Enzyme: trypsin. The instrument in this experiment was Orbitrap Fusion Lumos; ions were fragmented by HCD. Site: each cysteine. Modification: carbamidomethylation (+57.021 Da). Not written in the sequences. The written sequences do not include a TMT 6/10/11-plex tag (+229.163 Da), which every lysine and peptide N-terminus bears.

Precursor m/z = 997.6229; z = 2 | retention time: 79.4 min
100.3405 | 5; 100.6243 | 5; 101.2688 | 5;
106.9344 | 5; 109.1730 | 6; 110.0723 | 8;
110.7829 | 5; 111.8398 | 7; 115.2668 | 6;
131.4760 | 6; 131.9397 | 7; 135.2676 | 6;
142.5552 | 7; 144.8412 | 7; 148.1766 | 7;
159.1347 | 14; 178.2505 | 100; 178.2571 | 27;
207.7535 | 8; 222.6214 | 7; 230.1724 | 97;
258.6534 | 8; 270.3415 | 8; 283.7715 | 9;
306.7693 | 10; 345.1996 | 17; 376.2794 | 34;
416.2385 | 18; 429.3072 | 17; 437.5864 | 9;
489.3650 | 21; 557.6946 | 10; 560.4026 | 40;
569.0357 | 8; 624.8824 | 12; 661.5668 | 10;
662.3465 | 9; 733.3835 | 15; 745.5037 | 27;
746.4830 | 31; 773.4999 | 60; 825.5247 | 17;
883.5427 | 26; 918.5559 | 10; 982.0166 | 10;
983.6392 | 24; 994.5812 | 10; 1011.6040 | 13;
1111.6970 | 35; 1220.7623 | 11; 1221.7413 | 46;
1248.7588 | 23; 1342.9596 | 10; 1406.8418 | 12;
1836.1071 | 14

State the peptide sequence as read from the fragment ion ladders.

The precursor, m/z 997.6229 with charge state 2+, has neutral mass 1993.231 Da.

Stepping through the y ions from the C-terminus, beginning from water plus a proton (19.018):
y1 376.2794: +357.2616 = K(+229.16)
y2 489.3650: +113.0856 = L/I
y3 560.4026: +71.0376 = A
y4 746.4830: +186.0804 = W
y5 883.5427: +137.0597 = H
y6 1011.6040: +128.0613 = Q
y8 1221.7413: +210.1373 = a gap that could be L/I + P
What is left from the last y ion to MH+: 772.50 = a gap that could be K(+229.16) + W, after taking off the terminal +229.16

b ladder, starting at 1.007 for a proton, read from the N-terminus:
b1 345.1996: +344.1923 = D with the terminal +229.16
b2 416.2385: +71.0389 = A
b3 773.4999: +357.2614 = K(+229.16)
b5 983.6392: +210.1393 = a gap that could be L/I + P
b6 1111.6970: +128.0578 = Q
b7 1248.7588: +137.0618 = H

Putting the steps together: DAK[210.1393 Da]QHWALK. This is not a full sequence. L = Leu or Ile.

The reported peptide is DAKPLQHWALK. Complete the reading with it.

- PL: calculated 210.137, observed 210.1393
Calculated mass 1993.208 Da; observed 1993.231 Da.

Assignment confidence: confident, 99%
Peak annotations:
110.0723  imm(H)
230.1724  cleaved tag
345.1996  b1
376.2794  y1
416.2385  b2
429.3072  internal AK
489.3650  y2
560.4026  y3
624.8824  b7^2
662.3465  internal PLQHW
733.3835  internal PLQHWA
745.5037  a3
746.4830  y4
773.4999  b3
825.5247  y10^2
883.5427  y5
983.6392  b5
994.5812  y6-NH3
1011.6040  y6
1111.6970  b6
1220.7623  a7
1221.7413  y8
1248.7588  b7